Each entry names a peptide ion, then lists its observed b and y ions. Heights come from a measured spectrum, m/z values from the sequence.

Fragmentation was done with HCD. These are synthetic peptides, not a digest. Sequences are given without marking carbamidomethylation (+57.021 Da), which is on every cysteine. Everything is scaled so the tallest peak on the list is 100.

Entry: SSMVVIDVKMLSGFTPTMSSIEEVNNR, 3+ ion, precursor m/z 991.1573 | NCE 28
175.119 ; intensité 36 [y1],
306.112 ; intensité 28 [b3],
403.205 ; intensité 31 [y3],
405.180 ; intensité 44 [b4],
502.273 ; intensité 30 [y4],
504.249 ; intensité 25 [b5],
524.257 ; intensité 23 [y9(2+)],
631.316 ; intensité 34 [y5],
688.827 ; intensité 46 [y12(2+)],
732.360 ; intensité 18 [b7],
760.358 ; intensité 89 [y6],
831.428 ; intensité 18 [b8],
873.442 ; intensité 23 [y7],
897.462 ; intensité 23 [b17(2+)],
960.474 ; intensité 64 [y8],
962.983 ; intensité 18 [b18(2+)],
1047.506 ; intensité 76 [y9],
1178.070 ; intensité 15 [y21(2+)],
1178.547 ; intensité 42 [y10],
1203.648 ; intensité 22 [b11],
1234.612 ; intensité 25 [y22(2+)],
1279.595 ; intensité 40 [y11],
1376.647 ; intensité 100 [y12],
1477.695 ; intensité 17 [y13],
1494.770 ; intensité 21 [b14]

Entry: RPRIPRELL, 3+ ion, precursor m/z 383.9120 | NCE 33
132.102 ; intensité 39 [y1],
205.635 ; intensité 38 [b3(2+)],
245.186 ; intensité 7 [y2],
254.161 ; intensité 19 [b2],
262.177 ; intensité 7 [b4(2+)],
310.703 ; intensité 6 [b5(2+)],
314.195 ; intensité 2 [y5(2+)],
388.754 ; intensité 6 [b6(2+)],
410.262 ; intensité 7 [b3],
448.787 ; intensité 6 [y7(2+)],
453.275 ; intensité 6 [b7(2+)],
497.314 ; intensité 100 [y8(2+)],
530.330 ; intensité 5 [y4],
620.399 ; intensité 2 [b5],
627.382 ; intensité 67 [y5],
740.466 ; intensité 18 [y6]

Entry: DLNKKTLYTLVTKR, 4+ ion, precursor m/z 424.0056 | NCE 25
175.119 ; intensité 10 [y1],
202.634 ; intensité 12 [y3(2+)],
229.118 ; intensité 19 [b2],
252.169 ; intensité 14 [y4(2+)],
300.179 ; intensité 2 [b5(2+)],
303.214 ; intensité 14 [y2],
308.711 ; intensité 7 [y5(2+)],
331.875 ; intensité 4 [y8(3+)],
343.161 ; intensité 4 [b3],
350.703 ; intensité 8 [b6(2+)],
359.235 ; intensité 17 [y6(2+)],
365.557 ; intensité 6 [y9(3+)],
404.262 ; intensité 100 [y3],
407.245 ; intensité 4 [b7(2+)],
408.255 ; intensité 5 [y10(3+)],
440.766 ; intensité 65 [y7(2+)],
450.954 ; intensité 8 [y11(3+)],
464.270 ; intensité 1 [b12(3+)],
471.256 ; intensité 2 [b4],
488.968 ; intensité 91 [y12(3+)],
497.308 ; intensité 31 [y8(2+)],
503.330 ; intensité 40 [y4],
526.663 ; intensité 9 [y13(3+)],
539.301 ; intensité 14 [b9(2+)],
547.832 ; intensité 18 [y9(2+)],
595.843 ; intensité 16 [b10(2+)],
599.351 ; intensité 13 [b5],
611.880 ; intensité 5 [y10(2+)],
616.414 ; intensité 13 [y5],
645.377 ; intensité 2 [b11(2+)],
675.927 ; intensité 1 [y11(2+)],
700.399 ; intensité 2 [b6],
717.462 ; intensité 8 [y6],
813.483 ; intensité 1 [b7],
880.525 ; intensité 3 [y7]

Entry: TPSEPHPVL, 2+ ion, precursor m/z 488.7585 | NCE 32
132.102 ; intensité 5 [y1],
199.108 ; intensité 36 [b2],
231.170 ; intensité 10 [y2],
281.671 ; intensité 1 [y5(2+)],
286.140 ; intensité 6 [b3],
325.151 ; intensité 15 [b6(2+)],
328.223 ; intensité 87 [y3],
373.677 ; intensité 7 [b7(2+)],
415.182 ; intensité 14 [b4],
423.211 ; intensité 20 [b8(2+)],
438.235 ; intensité 100 [y8(2+)],
465.282 ; intensité 11 [y4],
512.235 ; intensité 3 [b5],
562.335 ; intensité 52 [y5],
649.294 ; intensité 37 [b6],
691.377 ; intensité 6 [y6],
746.347 ; intensité 1 [b7],
778.409 ; intensité 58 [y7],
845.415 ; intensité 1 [b8],
875.462 ; intensité 16 [y8]

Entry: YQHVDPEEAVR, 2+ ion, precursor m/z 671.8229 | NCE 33
175.119 ; intensité 22 [y1],
292.129 ; intensité 8 [b2],
345.224 ; intensité 5 [y3],
429.188 ; intensité 34 [b3],
474.267 ; intensité 6 [y4],
526.262 ; intensité 64 [y9(2+)],
528.257 ; intensité 7 [b4],
590.291 ; intensité 2 [y10(2+)],
643.283 ; intensité 8 [b5],
700.362 ; intensité 100 [y6],
815.389 ; intensité 48 [y7],
914.458 ; intensité 28 [y8],
998.421 ; intensité 2 [b8],
1051.517 ; intensité 25 [y9]

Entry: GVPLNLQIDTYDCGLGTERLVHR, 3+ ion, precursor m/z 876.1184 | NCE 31
157.097 ; intensité 6 [b2],
175.119 ; intensité 28 [y1],
254.150 ; intensité 9 [b3],
481.277 ; intensité 5 [b5],
569.328 ; intensité 7 [y10(2+)],
649.343 ; intensité 85 [y11(2+)],
680.431 ; intensité 7 [y5],
706.857 ; intensité 13 [y12(2+)],
788.388 ; intensité 19 [y13(2+)],
838.912 ; intensité 57 [y14(2+)],
896.426 ; intensité 81 [y15(2+)],
952.968 ; intensité 98 [y16(2+)],
1016.997 ; intensité 94 [y17(2+)],
1073.539 ; intensité 58 [y18(2+)],
1130.561 ; intensité 100 [y19(2+)],
1187.103 ; intensité 28 [y20(2+)],
1235.629 ; intensité 26 [y21(2+)]

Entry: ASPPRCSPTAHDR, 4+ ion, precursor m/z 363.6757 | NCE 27
159.076 ; intensité 21 [b2],
175.119 ; intensité 20 [y1],
214.106 ; intensité 13 [y3(2+)],
249.625 ; intensité 6 [y4(2+)],
290.146 ; intensité 8 [y2],
348.675 ; intensité 8 [y6(2+)],
399.524 ; intensité 47 [y10(3+)],
426.528 ; intensité 4 [b12(3+)],
427.203 ; intensité 23 [b8(2+)],
427.205 ; intensité 23 [y3],
431.875 ; intensité 78 [y11(3+)],
460.886 ; intensité 4 [y12(3+)],
498.242 ; intensité 24 [y4],
550.257 ; intensité 3 [y9(2+)],
598.783 ; intensité 100 [y10(2+)],
599.290 ; intensité 81 [y5],
647.309 ; intensité 3 [y11(2+)],
696.342 ; intensité 8 [y6],
943.405 ; intensité 3 [y8]

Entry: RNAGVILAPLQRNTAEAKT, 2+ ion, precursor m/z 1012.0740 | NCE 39
248.160 ; intensité 15 [y2],
271.151 ; intensité 11 [b2],
399.210 ; intensité 9 [b4],
498.278 ; intensité 17 [b5],
611.362 ; intensité 27 [b6],
645.394 ; intensité 22 [b12(2+)],
724.446 ; intensité 49 [b7],
795.484 ; intensité 100 [b8],
852.979 ; intensité 35 [b16(2+)],
888.497 ; intensité 14 [b17(2+)],
952.545 ; intensité 68 [b18(2+)],
1005.620 ; intensité 21 [b10],
1133.679 ; intensité 27 [b11],
1228.664 ; intensité 28 [y11],
1299.702 ; intensité 23 [y12],
1412.786 ; intensité 16 [y13],
1525.870 ; intensité 18 [y14]